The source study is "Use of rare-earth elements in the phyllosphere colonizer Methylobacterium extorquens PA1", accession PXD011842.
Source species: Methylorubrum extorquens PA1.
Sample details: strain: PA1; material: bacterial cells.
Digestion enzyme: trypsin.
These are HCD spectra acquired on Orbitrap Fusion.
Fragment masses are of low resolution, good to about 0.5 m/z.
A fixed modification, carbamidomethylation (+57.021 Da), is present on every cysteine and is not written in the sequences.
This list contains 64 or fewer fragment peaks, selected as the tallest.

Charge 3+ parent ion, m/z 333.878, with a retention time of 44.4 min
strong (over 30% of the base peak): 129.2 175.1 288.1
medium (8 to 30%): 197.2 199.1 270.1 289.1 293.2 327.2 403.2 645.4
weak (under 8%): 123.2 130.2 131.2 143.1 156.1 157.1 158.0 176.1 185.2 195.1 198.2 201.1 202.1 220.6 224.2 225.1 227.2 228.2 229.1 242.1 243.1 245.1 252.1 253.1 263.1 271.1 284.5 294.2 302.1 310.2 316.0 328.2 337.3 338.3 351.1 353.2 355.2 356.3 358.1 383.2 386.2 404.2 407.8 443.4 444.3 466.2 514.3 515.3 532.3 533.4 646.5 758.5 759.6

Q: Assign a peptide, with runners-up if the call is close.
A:
* IKLLEDIR 99%

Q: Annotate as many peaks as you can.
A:
| m/z | ion |
|---|---|
| 288.1 | y2 |
| 175.1 | y1 |
| 403.2 | y3 |
| 645.4 | y5 |
| 327.2 | a3 |
| 270.1 | y2-H2O |
| 242.1 | b2 |
| 532.3 | y4 |
| 355.2 | b3 |
| 646.5 | y5 13C |
| 224.2 | b2-H2O |
| 337.3 | b3-H2O |
| 533.4 | y4 13C |
| 356.3 | b3 13C |

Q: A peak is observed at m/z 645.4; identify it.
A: m/z 645.4 is y5: the last 5 residues (LEDIR), charge 1+.

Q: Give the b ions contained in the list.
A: b2 and b3.

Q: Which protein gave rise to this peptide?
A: STAS/SEC14 domain-containing protein (KEC54_07920, A0AAX3WN49), residues 43 to 50; it is shared, with other genes numbering 2.